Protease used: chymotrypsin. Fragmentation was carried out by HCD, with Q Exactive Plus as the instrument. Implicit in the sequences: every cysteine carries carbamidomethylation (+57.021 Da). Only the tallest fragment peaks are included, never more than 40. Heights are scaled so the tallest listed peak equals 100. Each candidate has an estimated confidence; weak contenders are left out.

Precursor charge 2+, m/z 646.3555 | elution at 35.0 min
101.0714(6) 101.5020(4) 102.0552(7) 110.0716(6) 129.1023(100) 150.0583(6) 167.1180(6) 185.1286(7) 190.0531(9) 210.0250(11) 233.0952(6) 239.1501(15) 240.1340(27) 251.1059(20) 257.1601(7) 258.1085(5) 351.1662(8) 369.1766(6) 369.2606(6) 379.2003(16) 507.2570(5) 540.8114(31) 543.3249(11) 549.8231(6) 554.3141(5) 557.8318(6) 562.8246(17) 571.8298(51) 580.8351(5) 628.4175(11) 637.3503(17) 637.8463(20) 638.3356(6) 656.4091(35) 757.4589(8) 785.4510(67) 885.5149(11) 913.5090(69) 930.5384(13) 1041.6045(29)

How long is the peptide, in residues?
A total of 11 residues.

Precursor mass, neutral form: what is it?
It comes to 1290.696 Da, via (m/z − 1.00728) × 2.

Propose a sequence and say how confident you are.
RVISSIEQKTM
Estimated probability: 99%

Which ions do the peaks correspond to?
101.0714 -> imm. Q, 102.0552 -> imm. E, 150.0583 -> y1, 233.0952 -> y2-H2O, 239.1501 -> b2-NH3, 251.1059 -> y2, 257.1601 -> int QK, 258.1085 -> int EQ, 369.2606 -> b3, 379.2003 -> y3, 507.2570 -> y4, 543.3249 -> b5, 562.8246 -> b10-H2O²⁺, 571.8298 -> b10²⁺, 628.4175 -> a6, 637.3503 -> precursor-H2O²⁺, 637.8463 -> precursor-NH3²⁺, 656.4091 -> b6, 757.4589 -> a7, 785.4510 -> b7, 885.5149 -> a8, 913.5090 -> b8, 1041.6045 -> b9

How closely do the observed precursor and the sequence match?
Error in ppm: -0.1 (calculated m/z 646.3556).

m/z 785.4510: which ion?
m/z 785.4510 represents b7, namely the first 7 residues (RVISSIE), charge 1+.

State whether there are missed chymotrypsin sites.
No site was missed.